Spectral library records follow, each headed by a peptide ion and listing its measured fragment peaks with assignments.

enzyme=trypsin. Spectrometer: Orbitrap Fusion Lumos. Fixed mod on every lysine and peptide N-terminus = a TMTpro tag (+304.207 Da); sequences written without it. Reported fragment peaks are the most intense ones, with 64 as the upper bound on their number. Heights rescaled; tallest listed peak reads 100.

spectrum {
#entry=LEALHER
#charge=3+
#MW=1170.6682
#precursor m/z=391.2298
m/z (Th) & Intensity & ion \\
110.071 & 22 & imm H \\
149.023 & 73 &  \\
167.033 & 11 &  \\
175.118 & 29 & y1 \\
221.113 & 43 & y3 2+ \\
226.818 & 17 &  \\
230.170 & 4 &  \\
251.046 & 27 &  \\
251.150 & 6 & internal LH \\
267.109 & 8 & internal HE \\
269.124 & 3 &  \\
277.655 & 11 & y4 2+ \\
287.134 & 4 & y2-NH3 \\
304.160 & 31 & y2 \\
305.214 & 19 & whole tag \\
313.174 & 5 & y5 2+ \\
322.186 & 3 & internal ALH \\
356.069 & 9 &  \\
368.690 & 4 & y6-H2O 2+ \\
381.188 & 3 &  \\
405.226 & 1 &  \\
406.182 & 6 &  \\
417.293 & 2 &  \\
418.298 & 63 & b1 \\
424.192 & 16 & y3-NH3 \\
433.219 & 1 &  \\
441.219 & 100 & y3 \\
451.319 & 2 &  \\
519.346 & 8 & a2 \\
536.294 & 1 & y4-H2O \\
537.277 & 3 & y4-NH3 \\
546.341 & 3 &  \\
547.340 & 87 & b2 \\
554.303 & 29 & y4 \\
572.372 & 2 &  \\
590.381 & 10 & a3 \\
600.368 & 4 & b3-H2O \\
608.315 & 3 & y5-NH3 \\
617.376 & 2 &  \\
618.377 & 58 & b3 \\
625.340 & 30 & y5 \\
703.472 & 2 &  \\
719.350 & 1 &  \\
731.461 & 8 & b4 \\
736.373 & 9 & y6-H2O \\
737.361 & 3 & y6-NH3 \\
745.415 & 1 &  \\
754.383 & 25 & y6 \\
764.367 & 2 &  \\
831.441 & 1 &  \\
867.465 & 8 &  \\
}
How sure: confident, 99%

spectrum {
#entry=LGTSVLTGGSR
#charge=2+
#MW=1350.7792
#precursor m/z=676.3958
m/z (Th) & Intensity & ion \\
175.119 & 15 & y1 \\
226.822 & 17 &  \\
230.170 & 11 &  \\
245.125 & 2 & y2-NH3 \\
258.109 & 1 &  \\
261.091 & 1 &  \\
271.177 & 3 &  \\
288.203 & 18 &  \\
302.146 & 2 & y3-NH3 \\
305.214 & 7 & whole tag \\
359.168 & 3 & y4-NH3 \\
371.193 & 2 &  \\
376.195 & 2 & y4 \\
390.303 & 7 & a1 \\
406.263 & 2 &  \\
418.298 & 12 & b1 \\
434.256 & 8 &  \\
451.319 & 2 &  \\
460.214 & 4 & y5-NH3 \\
475.320 & 2 & b2 \\
508.343 & 5 &  \\
545.307 & 2 &  \\
548.374 & 2 & a3 \\
565.299 & 3 &  \\
576.370 & 3 & b3 \\
590.329 & 2 & y6 \\
645.390 & 3 & b4-H2O \\
654.385 & 7 &  \\
658.386 & 11 &  \\
663.401 & 7 & b4 \\
667.394 & 10 & parent-H2O 2+ \\
689.397 & 3 & y7 \\
694.339 & 19 &  \\
734.476 & 3 & a5 \\
744.458 & 2 & b5-H2O \\
762.466 & 12 & b5 \\
776.421 & 4 & y8 \\
778.356 & 2 &  \\
787.435 & 2 &  \\
807.424 & 9 &  \\
875.551 & 8 & b6 \\
877.477 & 3 & y9 \\
907.401 & 2 &  \\
918.470 & 9 &  \\
934.494 & 21 & y10 \\
935.483 & 8 &  \\
976.606 & 3 & b7 \\
1020.488 & 2 &  \\
1033.629 & 2 & b8 \\
1047.587 & 6 &  \\
1064.521 & 8 &  \\
1090.646 & 2 & b9 \\
1122.629 & 12 &  \\
1178.652 & 10 &  \\
1190.616 & 24 &  \\
1192.583 & 39 &  \\
1194.614 & 100 &  \\
1195.673 & 53 &  \\
1196.666 & 95 &  \\
1219.593 & 2 &  \\
1221.590 & 3 &  \\
1222.611 & 9 &  \\
1223.664 & 5 &  \\
1224.660 & 7 &  \\
}
How sure: confident, 99%

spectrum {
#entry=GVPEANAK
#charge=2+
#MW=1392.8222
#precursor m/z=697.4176
m/z (Th) & Intensity & ion \\
226.822 & 12 &  \\
227.103 & 2 & internal PE \\
230.170 & 17 &  \\
233.185 & 2 &  \\
298.139 & 2 & internal PEA \\
305.214 & 9 & whole tag \\
334.241 & 1 & a1 \\
361.233 & 1 &  \\
362.235 & 47 & b1 \\
388.288 & 4 &  \\
397.533 & 1 &  \\
412.182 & 2 & internal PEAN \\
433.309 & 40 & a2 \\
451.319 & 21 & y1 \\
455.225 & 2 &  \\
461.303 & 85 & b2 \\
467.268 & 4 & y6 2+ \\
481.278 & 2 &  \\
483.219 & 3 & internal PEANA \\
501.232 & 1 &  \\
522.356 & 17 & y2 \\
550.316 & 1 &  \\
552.316 & 2 &  \\
619.372 & 2 & y3-NH3 \\
629.323 & 4 &  \\
636.399 & 16 & y3 \\
659.404 & 3 & a4 \\
687.400 & 15 & b4 \\
688.906 & 7 & parent-NH3 2+ \\
704.371 & 5 &  \\
707.436 & 20 & y4 \\
730.440 & 1 & a5 \\
758.437 & 9 & b5 \\
760.387 & 2 &  \\
772.393 & 2 &  \\
776.405 & 7 &  \\
778.412 & 12 &  \\
836.481 & 4 & y5 \\
844.482 & 2 & a6 \\
872.478 & 16 & b6 \\
873.469 & 1 &  \\
915.520 & 5 & y6-H2O \\
916.503 & 6 & y6-NH3 \\
932.525 & 2 &  \\
933.531 & 100 & y6 \\
935.498 & 1 &  \\
943.515 & 11 & b7 \\
961.527 & 3 &  \\
1008.541 & 2 &  \\
1010.548 & 2 &  \\
1032.597 & 5 & y7 \\
1079.574 & 1 &  \\
1081.582 & 1 &  \\
1083.593 & 1 &  \\
1089.620 & 8 &  \\
1146.653 & 1 &  \\
1164.664 & 13 &  \\
1165.683 & 1 &  \\
1219.682 & 4 &  \\
1220.679 & 6 &  \\
1221.689 & 7 &  \\
1232.699 & 13 &  \\
1236.702 & 47 &  \\
1238.708 & 59 &  \\
}
How sure: confident, 99%